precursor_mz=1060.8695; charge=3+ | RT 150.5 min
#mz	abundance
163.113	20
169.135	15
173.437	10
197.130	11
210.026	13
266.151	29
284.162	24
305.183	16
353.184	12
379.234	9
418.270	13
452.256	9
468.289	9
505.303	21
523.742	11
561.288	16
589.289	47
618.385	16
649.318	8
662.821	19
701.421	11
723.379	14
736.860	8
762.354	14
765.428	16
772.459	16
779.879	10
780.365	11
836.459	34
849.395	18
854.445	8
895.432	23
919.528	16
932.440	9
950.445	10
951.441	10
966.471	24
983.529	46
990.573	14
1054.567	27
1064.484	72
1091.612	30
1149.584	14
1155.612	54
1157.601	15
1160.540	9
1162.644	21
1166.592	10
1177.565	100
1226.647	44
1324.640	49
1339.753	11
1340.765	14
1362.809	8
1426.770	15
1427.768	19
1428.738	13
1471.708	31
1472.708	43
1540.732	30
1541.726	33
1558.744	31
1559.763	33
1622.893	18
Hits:
* (pyro)-QLAHQSNSTNIFFSPVSIATAFAM(ox)LSLGTK (secure)
Mods: cyclisation to pyroglutamate on the N-terminus and oxidation on M24
Formula: C143H222N36O44S
Theoretical neutral mass: 3179.5961 Da
Explained intensity: 78%
Cleavages seen: 21 of 29
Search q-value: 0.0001
Order not fixed by the main ion series: Q1-Q5, S6-N7, P15-V16, G28-K30
Identified fragments: {"197.130": "a_2", "266.151": "internal SPV-H2O", "284.162": "internal SPV", "305.183": "y_3", "418.270": "y_4", "505.303": "y_5", "523.742": "b_10-H2O^2+", "561.288": "b_5", "589.289": "b_11^2+", "618.385": "y_6", "662.821": "b_12^2+", "701.421": "y_7-CH4SO", "762.354": "b_7", "765.428": "y_7", "772.459": "y_8-CH4SO", "779.879": "b_14^2+", "836.459": "y_8", "849.395": "b_8", "919.528": "y_9-CH4SO", "932.440": "b_9-H2O", "950.445": "b_9", "951.441": "b_9 M+1", "983.529": "y_9", "990.573": "y_10-CH4SO", "1054.567": "y_10", "1064.484": "b_10", "1091.612": "y_11-CH4SO", "1155.612": "y_11", "1160.540": "b_11-NH3", "1177.565": "b_11", "1226.647": "y_12", "1324.640": "b_12", "1339.753": "y_13", "1340.765": "y_13 M+1", "1426.770": "y_14", "1427.768": "y_14 M+1", "1471.708": "b_13", "1472.708": "b_13 M+1", "1540.732": "b_14-H2O", "1541.726": "b_14-NH3", "1558.744": "b_14", "1622.893": "y_16"}

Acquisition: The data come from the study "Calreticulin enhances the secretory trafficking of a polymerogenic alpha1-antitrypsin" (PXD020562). Sample species: Homo sapiens. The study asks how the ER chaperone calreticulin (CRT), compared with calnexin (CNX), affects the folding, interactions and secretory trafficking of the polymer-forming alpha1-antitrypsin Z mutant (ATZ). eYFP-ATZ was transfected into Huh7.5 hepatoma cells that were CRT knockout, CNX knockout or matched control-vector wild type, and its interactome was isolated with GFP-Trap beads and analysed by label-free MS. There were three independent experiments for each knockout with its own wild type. Conditions of this sample: strain: Huh7.5; material: hepatoma cells; treatment: transfected with eYFP-ATZ; extract: GFP-Trap pull-down of eYFP-ATZ. The sample was digested using trypsin. Precursor fragmentation: HCD.